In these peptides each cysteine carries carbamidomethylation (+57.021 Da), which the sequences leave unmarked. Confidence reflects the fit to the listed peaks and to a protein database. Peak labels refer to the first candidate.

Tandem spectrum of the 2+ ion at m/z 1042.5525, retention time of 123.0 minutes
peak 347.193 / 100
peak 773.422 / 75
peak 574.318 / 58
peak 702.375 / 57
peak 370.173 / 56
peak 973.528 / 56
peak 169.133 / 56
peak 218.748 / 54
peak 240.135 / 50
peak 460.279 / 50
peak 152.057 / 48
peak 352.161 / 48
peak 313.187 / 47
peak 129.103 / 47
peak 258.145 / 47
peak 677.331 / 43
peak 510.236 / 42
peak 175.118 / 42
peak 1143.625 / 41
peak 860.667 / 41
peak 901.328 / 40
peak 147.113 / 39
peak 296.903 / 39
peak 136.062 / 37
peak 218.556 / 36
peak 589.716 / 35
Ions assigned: 347.193 [y3]; 773.422 [y7]; 574.318 [y5]; 702.375 [y6]; 370.173 [int. PGSQ]; 973.528 [y9]; 169.133 [a2]; 460.279 [y4]; 313.187 [int. IAQ]; 129.103 [y1-H2O]; 258.145 [y2-H2O]; 1143.625 [y11]; 147.113 [y1]
Proposed peptides:
  VPGSQGTGSGLGLSIAQNLAEK: 90%
Mods: none | Formula: C88H150N26O32 | Monoisotopic mass: 2083.0909 Da | Matched intensity: 57% | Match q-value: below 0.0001 | Protein: histidine kinase (rssA, B4EYZ4) | Position in protein: 414-435

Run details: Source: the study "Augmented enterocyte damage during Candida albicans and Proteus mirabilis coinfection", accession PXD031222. Organisms in this study: Candida albicans and Proteus mirabilis HI4320. The sample: strain: HI4320; medium: KBM cell culture medium; treatment: none (unconditioned medium); time: 5 h. The proteins underwent trypsin digestion. MS instrument: Q Exactive HF.